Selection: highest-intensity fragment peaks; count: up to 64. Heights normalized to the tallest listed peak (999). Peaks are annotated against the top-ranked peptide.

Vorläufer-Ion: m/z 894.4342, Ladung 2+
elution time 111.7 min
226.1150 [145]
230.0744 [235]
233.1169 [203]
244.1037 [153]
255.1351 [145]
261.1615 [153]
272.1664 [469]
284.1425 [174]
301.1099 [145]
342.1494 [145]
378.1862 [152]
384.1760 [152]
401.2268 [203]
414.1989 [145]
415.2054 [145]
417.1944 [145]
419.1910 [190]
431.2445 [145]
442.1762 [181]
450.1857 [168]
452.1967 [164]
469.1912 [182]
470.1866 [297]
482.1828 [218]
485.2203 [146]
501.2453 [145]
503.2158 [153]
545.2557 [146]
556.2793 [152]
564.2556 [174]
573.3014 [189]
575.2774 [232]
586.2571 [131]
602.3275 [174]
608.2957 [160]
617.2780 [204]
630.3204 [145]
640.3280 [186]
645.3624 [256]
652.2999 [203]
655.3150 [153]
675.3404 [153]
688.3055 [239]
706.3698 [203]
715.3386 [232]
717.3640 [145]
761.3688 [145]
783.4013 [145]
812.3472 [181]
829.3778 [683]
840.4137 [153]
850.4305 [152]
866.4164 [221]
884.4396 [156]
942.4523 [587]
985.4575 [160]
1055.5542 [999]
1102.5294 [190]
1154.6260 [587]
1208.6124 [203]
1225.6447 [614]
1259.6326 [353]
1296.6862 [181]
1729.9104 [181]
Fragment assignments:
| m/z | ion |
|---|---|
| 272.1664 | y2 +PR |
| 715.3386 | y6 |
| 829.3778 | y7 +N |
| 942.4523 | y8 +L |
| 1055.5542 | y9 +L |
| 1154.6260 | y10 +V |
| 1225.6447 | y11 +A |
| 1296.6862 | y12 +A |
| 812.3472 | y7-17 |
| 1208.6124 | y11-17 |
| 640.3280 | y12-17^2+ |
| 470.1866 | QDEP internal |
Match: FDDNAAVLLNAQDEPR 99%
Modifications: none; Formula: C76H118N22O28; Precursor error: +2.9 ppm; Explained intensity: 37%; Precursor neutral mass: 1786.854 Da; Residues whose order the peaks leave open: F1-N4, A11-E14, P15-R16

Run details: Digestion enzyme: trypsin. Spectra from TripleTOF 5600.